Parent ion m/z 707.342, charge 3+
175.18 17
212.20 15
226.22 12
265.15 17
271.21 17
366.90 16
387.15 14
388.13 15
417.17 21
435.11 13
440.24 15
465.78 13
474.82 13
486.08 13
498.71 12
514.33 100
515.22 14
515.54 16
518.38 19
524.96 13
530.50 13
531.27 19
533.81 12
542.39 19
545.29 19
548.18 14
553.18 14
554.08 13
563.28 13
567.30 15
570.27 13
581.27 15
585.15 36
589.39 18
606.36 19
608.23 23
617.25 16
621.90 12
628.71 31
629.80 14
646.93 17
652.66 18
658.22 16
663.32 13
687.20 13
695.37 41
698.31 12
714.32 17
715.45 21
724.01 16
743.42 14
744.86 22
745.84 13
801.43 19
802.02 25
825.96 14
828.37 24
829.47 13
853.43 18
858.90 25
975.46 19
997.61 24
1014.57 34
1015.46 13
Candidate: RYNSSSPNSLGENSLPQNR
Probability: 90%
Chemical formula: C86H138N30O33
Bond coverage: 8 of 18
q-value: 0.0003
From protein: N-acetylmuramoyl-L-alanine amidase (Tery_0339, Q119L2)
Organism: Trichodesmium erythraeum
Observed mass: 2119.004 Da
Residues whose order the peaks leave open: R1-S5, P7-L10, G11-E12, S14-L15, Q17-N18
Peak assignments: [(175.18, "y1"), (417.17, "y3"), (514.33, "y4"), (515.22, "y4 13C"), (608.23, "b5"), (646.93, "b12++"), (695.37, "b6"), (714.32, "y6"), (828.37, "y7"), (829.47, "y7 13C"), (1014.57, "y9"), (1015.46, "y9 13C")]

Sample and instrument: Sample: Trichodesmium erythraeum IMS101. Conditions of this sample: strain: IMS101. Protein cleavage by trypsin. The peptides were measured on Orbitrap Fusion. Fragments were measured at unit resolution, so match them within 0.5 m/z.